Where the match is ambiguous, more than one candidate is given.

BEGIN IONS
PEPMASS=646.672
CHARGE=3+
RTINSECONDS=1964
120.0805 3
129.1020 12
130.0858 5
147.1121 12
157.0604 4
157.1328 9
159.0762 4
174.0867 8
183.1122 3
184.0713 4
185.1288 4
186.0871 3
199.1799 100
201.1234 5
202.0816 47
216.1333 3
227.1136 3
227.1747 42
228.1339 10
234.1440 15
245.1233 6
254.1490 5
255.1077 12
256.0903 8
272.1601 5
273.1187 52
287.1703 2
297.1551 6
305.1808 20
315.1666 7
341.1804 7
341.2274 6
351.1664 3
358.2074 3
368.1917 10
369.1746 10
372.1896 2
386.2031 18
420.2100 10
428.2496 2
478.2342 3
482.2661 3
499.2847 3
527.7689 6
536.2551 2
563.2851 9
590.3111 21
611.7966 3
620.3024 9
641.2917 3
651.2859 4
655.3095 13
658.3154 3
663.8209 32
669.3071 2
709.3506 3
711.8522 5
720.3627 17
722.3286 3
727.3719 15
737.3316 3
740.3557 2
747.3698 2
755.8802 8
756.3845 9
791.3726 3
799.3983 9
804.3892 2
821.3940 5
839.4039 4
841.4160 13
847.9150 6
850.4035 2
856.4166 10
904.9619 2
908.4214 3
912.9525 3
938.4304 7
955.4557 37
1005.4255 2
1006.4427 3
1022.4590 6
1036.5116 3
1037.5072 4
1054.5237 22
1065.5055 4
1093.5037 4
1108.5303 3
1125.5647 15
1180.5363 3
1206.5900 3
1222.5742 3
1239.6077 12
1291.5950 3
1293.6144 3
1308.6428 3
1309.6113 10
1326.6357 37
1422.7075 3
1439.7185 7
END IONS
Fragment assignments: {"147.11": "y1", "234.14": "y2", "305.18": "y3", "420.21": "y4", "590.31": "y6", "727.37": "y7", "841.42": "y8", "955.46": "y9", "478.23": "y9 2+", "1054.52": "y10", "527.77": "y10 2+", "1125.56": "y11", "563.29": "y11 2+", "1239.61": "y12", "620.30": "y12 2+", "1326.64": "y13", "663.82": "y13 2+", "1439.72": "y14", "720.36": "y14 2+", "755.88": "y15 2+", "799.40": "y16 2+", "856.42": "y17 2+", "912.95": "y18 2+", "227.17": "b2", "428.25": "b4", "499.28": "b5", "129.10": "y1-H2O", "130.09": "y1-NH3", "216.13": "y2-H2O", "287.17": "y3-H2O", "938.43": "y9-NH3", "1036.51": "y10-H2O", "1037.51": "y10-NH3", "1108.53": "y11-NH3", "1222.57": "y12-NH3", "611.80": "y12-NH3 2+", "1309.61": "y13-NH3", "655.31": "y13-NH3 2+", "1422.71": "y14-NH3", "711.85": "y14-NH3 2+", "747.37": "y15-NH3 2+", "847.92": "y17-NH3 2+", "199.18": "a2", "157.13": "int. AI-CO", "159.08": "int. SA", "174.09": "int. NS-CO", "183.11": "int. IS-H2O", "184.07": "int. NS-H2O", "185.13": "int. AI", "186.09": "int. NA", "201.12": "int. IS", "202.08": "int. NS", "228.13": "int. LN", "254.15": "int. SAI-H2O", "255.11": "int. NSA-H2O", "272.16": "int. SAI", "273.12": "int. NSA", "297.16": "int. LNS-H2O", "315.17": "int. LNS", "372.19": "int. SNAV", "386.20": "int. LNSA", "756.38": "y15 2+ iso1"}
Peptide: ILNSAISNAVNNHGLDASK
ID confidence: secure, 99%
Mods: none | Elemental formula: C81H136N26O29 | Matched intensity: 84% | Bond coverage: 17 of 18

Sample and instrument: Cleaved with trypsin. Instrument = Orbitrap Exploris 480; fragmentation = HCD.